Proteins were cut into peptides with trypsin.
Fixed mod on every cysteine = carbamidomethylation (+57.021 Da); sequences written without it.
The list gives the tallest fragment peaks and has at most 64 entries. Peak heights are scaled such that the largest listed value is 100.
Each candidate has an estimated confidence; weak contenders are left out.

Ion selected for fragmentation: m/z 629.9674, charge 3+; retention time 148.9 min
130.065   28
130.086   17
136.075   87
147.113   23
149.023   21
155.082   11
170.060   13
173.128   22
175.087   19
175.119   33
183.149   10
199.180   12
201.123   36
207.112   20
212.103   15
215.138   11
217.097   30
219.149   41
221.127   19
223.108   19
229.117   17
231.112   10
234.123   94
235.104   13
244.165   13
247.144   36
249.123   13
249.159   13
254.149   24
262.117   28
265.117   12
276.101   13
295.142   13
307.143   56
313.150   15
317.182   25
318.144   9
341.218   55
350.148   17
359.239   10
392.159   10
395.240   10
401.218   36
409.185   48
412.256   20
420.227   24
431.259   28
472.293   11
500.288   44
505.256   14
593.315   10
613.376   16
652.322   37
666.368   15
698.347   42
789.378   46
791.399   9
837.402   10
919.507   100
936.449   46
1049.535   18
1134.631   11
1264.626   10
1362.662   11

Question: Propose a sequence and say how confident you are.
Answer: {"FSYEPNTLFHFCLGR": "99%"}

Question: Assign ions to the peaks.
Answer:
175.119 y1
505.256 y4
652.322 y5
789.378 y6
936.449 y7
1049.535 y8
1264.626 y10
235.104 b2
217.097 b2-H2O
207.112 a2
295.142 int(PNT-H2O)
313.150 int(PNT)
136.075 Imm-Y
Probable co-eluting peptide: NFFVFTSKPGVFVICK, 3+, precursor 630.67. Ions: y1 147.113, b2 262.117, y2 307.143, b3 409.185, y3 420.227, y5 666.368, y8 919.507, y10 1134.631